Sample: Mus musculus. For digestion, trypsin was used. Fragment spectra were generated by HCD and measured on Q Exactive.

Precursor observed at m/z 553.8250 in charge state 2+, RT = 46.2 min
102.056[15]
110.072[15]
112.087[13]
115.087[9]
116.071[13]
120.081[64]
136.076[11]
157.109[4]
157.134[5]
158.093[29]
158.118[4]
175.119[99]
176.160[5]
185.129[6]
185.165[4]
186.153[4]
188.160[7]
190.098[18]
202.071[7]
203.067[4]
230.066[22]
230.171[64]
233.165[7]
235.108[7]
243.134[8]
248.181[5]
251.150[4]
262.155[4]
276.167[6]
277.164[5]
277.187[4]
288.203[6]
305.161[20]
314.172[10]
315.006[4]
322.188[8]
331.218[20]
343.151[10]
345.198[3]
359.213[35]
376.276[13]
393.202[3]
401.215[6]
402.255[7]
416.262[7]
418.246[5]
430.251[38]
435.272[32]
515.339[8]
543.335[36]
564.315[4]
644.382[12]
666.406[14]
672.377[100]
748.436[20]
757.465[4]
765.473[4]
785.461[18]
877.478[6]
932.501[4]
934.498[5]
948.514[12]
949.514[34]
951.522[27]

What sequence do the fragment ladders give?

Neutral mass 1105.635 Da (precursor m/z 553.8250, 2+).

Reading the y ions from the C-terminus, with water plus a proton (19.018) as the start:
y1 175.119: +156.101 = R
y2 322.188: +147.069 = F
y3 435.272: +113.084 = L/I
y4 564.315: +129.043 = E
y6 748.436: +184.121 = perhaps A + L/I (order unknown)
Taking the last y ion from MH+ leaves 358.21 = E with the terminal +229.16

Reading from the N-terminal end, the b series starts at a proton (1.007):
b1 359.213: +358.206 = E with the terminal +229.16
b2 430.251: +71.038 = A
b3 543.335: +113.084 = L/I
b4 672.377: +129.042 = E
b5 785.461: +113.084 = L/I
Delta (MH+ - H2O - last b): 303.17 = perhaps F + R (order unknown)

This spectrum was matched to [TMT6plex]-EAIEIFR, which has a computed mass of 1105.633 Da. These steps cannot tell L from I.

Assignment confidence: 0.99
Fragment ions: 175.119: y1, 322.188: y2, 435.272: y3, 564.315: y4, 748.436: y6, 359.213: b1, 430.251: b2, 543.335: b3, 672.377: b4, 785.461: b5, 157.109: y1-H2O, 158.093: y1-NH3, 305.161: y2-NH3, 418.246: y3-NH3, 331.218: a1, 402.255: a2, 515.339: a3, 644.382: a4, 757.465: a5, 157.134: int(AI-CO), 185.129: int(AI), 243.134: int(IE), 314.172: int(AIE), 102.056: Imm-E, 112.087: Imm-R-NH3, 120.081: Imm-F, 230.171: intact tag